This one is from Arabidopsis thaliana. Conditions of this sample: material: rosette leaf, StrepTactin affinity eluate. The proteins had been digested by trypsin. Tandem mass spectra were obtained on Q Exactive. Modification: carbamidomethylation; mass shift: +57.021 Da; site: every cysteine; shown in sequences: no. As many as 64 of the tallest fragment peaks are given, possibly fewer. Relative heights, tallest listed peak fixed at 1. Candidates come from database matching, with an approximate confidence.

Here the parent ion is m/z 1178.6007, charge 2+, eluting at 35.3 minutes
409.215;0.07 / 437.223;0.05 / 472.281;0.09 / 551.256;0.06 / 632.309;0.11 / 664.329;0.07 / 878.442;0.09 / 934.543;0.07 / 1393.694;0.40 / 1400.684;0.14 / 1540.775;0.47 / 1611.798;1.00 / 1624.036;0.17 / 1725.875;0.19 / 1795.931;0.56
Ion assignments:
409.215,y3
632.309,b6
934.543,y8
1393.694,y13
1540.775,y14
1611.798,y15
1795.931,y17
Best match: FGDQIAIAFSGAEDVALIEYAR
How sure: high
Mass error: +5.2 ppm
Matched intensity: 76%
Bonds covered: 7 of 21
Neutral mass: 2355.187 Da
Order not fixed by the main ion series: F1-I5, S10-D14, V15-E19, Y20-R22